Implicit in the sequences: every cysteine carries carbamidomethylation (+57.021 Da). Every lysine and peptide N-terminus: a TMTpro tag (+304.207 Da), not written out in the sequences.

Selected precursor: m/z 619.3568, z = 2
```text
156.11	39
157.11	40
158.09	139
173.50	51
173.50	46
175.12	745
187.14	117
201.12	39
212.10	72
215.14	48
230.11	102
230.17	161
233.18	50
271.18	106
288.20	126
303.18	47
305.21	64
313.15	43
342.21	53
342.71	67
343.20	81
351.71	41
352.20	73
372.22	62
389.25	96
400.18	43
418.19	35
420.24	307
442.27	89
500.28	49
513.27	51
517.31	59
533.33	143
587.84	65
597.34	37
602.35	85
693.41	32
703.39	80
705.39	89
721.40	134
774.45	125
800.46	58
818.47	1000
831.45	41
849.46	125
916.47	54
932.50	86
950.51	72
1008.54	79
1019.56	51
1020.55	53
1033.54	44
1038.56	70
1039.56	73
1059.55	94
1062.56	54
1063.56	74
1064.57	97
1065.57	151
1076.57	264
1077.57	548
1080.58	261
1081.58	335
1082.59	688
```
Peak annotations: 157.11 y1-H2O, 158.09 y1-NH3, 175.12 y1, 187.14 internal-TI-CO, 201.12 internal-LS, 212.10 internal-TQ-H2O, 215.14 internal-TI, 230.11 internal-TQ, 271.18 y2-NH3, 288.20 y2, 305.21 intact tag, 343.20 internal-QTI, 372.22 y3-NH3, 389.25 y3, 418.19 internal-STQT, 420.24 b1, 500.28 y4-NH3, 517.31 y4, 533.33 b2, 602.35 b3-H2O, 693.41 a4, 703.39 b4-H2O, 705.39 y6, 721.40 b4, 800.46 y7-H2O, 818.47 y7, 831.45 b5-H2O, 849.46 b5, 932.50 b6-H2O, 950.51 b6
Match: DLSTQTIR (uncertain, 50%); or DLSTQTLR (uncertain, 50%)

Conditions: Species: Rattus norvegicus. Cleavage enzyme: trypsin. The fragmentation method was HCD, and the measurements were made on Orbitrap Fusion.